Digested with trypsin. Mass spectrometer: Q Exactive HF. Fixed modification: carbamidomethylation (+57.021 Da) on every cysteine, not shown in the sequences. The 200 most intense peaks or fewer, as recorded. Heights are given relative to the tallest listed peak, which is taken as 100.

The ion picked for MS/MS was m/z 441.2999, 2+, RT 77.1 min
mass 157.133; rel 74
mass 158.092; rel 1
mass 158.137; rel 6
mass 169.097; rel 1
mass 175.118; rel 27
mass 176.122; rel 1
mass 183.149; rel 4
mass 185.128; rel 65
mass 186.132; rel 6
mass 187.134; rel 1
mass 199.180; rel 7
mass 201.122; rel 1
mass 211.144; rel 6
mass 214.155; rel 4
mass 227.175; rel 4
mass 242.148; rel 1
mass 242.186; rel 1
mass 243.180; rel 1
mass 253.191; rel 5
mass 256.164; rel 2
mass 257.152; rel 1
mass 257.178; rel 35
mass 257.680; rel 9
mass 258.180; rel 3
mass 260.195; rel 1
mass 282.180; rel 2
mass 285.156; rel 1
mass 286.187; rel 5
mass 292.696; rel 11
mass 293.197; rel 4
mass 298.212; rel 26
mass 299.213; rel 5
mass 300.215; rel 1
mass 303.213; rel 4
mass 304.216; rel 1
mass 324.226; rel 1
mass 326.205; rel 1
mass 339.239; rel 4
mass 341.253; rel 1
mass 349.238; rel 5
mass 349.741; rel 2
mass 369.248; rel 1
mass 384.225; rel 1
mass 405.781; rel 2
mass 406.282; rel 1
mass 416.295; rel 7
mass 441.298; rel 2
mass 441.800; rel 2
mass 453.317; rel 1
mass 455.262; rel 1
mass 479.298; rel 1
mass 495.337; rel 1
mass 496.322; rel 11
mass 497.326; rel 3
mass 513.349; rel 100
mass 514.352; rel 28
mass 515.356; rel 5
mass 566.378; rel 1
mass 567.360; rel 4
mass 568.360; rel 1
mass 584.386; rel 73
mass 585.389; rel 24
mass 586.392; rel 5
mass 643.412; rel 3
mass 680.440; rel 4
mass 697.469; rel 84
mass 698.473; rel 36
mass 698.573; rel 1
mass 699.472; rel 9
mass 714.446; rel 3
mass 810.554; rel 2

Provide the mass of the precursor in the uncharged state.
880.585 Da, i.e. (m/z − 1.00728) × 2.

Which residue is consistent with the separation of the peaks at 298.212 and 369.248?
Difference 71.036, in line with alanine (A) (residue mass 71.037).

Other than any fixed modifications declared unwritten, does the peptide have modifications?
None.

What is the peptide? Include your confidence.
ALLAPLKR
Posterior probability: 99%

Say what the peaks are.
y1+ = 175.118, y2+ = 303.213, y3+ = 416.295, y4+ = 513.349, y4++ = 257.178, y5+ = 584.386, y5++ = 292.696, y6+ = 697.469, y6++ = 349.238, y7+ = 810.554, y7++ = 405.781, b2+ = 185.128, b3+ = 298.212, b4+ = 369.248, y1-NH3+ = 158.092, y2-NH3+ = 286.187, y4-H2O+ = 495.337, y4-NH3+ = 496.322, y5-NH3+ = 567.360, y6-NH3+ = 680.440, a2+ = 157.133, a4+ = 341.253, p++ = 441.298, int. AP = 169.097, int. PL-CO = 183.149, int. LL-CO = 199.180, int. PL = 211.144, int. LL = 227.175, int. LK = 242.186, int. LAP = 282.180, int. PLK = 339.239, a2+ isotope = 158.137, y1+ isotope = 176.122, b2+ isotope = 186.132, b2+ 2nd isotope = 187.134, y4++ isotope = 257.680, y4++ 2nd isotope = 258.180, y5++ isotope = 293.197, b3+ isotope = 299.213, b3+ 2nd isotope = 300.215, y2+ isotope = 304.216, y6++ isotope = 349.741, y7++ isotope = 406.282, p++ isotope = 441.800, y4-NH3+ isotope = 497.326, y4+ isotope = 514.352, y4+ 2nd isotope = 515.356, y5-NH3+ isotope = 568.360, y5+ isotope = 585.389, y5+ 2nd isotope = 586.392, y6+ isotope = 698.473, y6+ 2nd isotope = 699.472

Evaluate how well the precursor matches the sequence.
Error in ppm: -0.7 (calculated m/z 441.3002).

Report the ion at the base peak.
The peak at m/z 513.349 is y4+: the last 4 residues (PLKR), charge 1+.